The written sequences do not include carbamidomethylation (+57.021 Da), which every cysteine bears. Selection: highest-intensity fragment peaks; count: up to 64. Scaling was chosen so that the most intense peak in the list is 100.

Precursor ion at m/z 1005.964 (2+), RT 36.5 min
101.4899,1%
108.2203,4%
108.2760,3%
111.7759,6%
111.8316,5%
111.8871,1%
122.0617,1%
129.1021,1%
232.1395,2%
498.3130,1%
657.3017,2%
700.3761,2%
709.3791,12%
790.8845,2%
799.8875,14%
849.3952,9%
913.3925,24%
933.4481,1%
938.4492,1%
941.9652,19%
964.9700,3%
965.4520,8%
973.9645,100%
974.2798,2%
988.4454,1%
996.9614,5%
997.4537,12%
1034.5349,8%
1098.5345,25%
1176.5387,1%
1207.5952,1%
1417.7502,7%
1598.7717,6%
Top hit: NRGVVM[Oxidation]NPVDHPM[Oxidation]GGGEGR [possible, 60%]
Peak assignments: 232.1395 -> y2; 913.3925 -> y9; 1098.5345 -> b10; 849.3952 -> y9-CH4SO; 1034.5349 -> b10-CH4SO; 973.9645 -> p-CH4SO^2; 996.9614 -> p-H2O^2; 997.4537 -> p-NH3^2

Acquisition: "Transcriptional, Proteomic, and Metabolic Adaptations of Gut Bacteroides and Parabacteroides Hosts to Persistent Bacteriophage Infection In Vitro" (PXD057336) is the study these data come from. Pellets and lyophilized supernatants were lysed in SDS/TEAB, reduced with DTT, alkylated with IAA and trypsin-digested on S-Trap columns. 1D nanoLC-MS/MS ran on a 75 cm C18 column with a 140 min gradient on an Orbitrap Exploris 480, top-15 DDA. The digestion used trypsin. Spectra were acquired by HCD fragmentation; the instrument was Orbitrap Exploris 480.